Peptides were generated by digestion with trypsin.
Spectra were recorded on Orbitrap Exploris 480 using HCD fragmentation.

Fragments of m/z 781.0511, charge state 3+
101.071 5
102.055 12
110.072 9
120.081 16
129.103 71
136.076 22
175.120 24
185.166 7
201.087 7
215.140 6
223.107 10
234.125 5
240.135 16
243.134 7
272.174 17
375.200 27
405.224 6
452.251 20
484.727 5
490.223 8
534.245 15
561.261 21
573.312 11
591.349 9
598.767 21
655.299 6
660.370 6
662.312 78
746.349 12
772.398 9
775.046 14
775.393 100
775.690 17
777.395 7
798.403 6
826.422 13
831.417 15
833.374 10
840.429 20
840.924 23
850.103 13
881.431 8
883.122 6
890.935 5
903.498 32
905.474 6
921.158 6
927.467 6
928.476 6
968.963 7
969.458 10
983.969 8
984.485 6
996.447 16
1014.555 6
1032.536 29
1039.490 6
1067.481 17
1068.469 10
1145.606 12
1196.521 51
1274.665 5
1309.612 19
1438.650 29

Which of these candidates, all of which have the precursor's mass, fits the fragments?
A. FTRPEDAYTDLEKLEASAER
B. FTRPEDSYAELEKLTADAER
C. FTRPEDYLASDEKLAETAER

B, i.e. FTRPEDSYAELEKLTADAER.

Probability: 0.99
Peaks accounted for: {"775.393": "y7", "662.312": "y6", "1196.521": "b10", "903.498": "y8", "1438.650": "b12", "1032.536": "y9", "375.200": "y3", "175.120": "y1", "840.924": "b14(2+)+i", "136.076": "imm Y", "561.261": "y5", "598.767": "b10(2+)", "840.429": "b14(2+)", "452.251": "y8(2+)", "1309.612": "b11", "1067.481": "b9", "120.081": "imm F", "996.447": "b8", "831.417": "b14-H2O(2+)", "534.245": "b9(2+)", "775.046": "parent-H2O(3+)", "102.055": "imm E", "746.349": "b6", "1145.606": "y10", "573.312": "y10(2+)", "969.458": "y17(2+)+i", "833.374": "b7", "490.223": "y4", "983.969": "b17(2+)", "243.134": "internal-EL", "968.963": "y17(2+)", "201.087": "internal-AE", "655.299": "b11(2+)", "798.403": "y14(2+)", "215.140": "internal-LT", "1039.490": "a9", "405.224": "b3", "890.935": "b15(2+)", "1274.665": "y11"}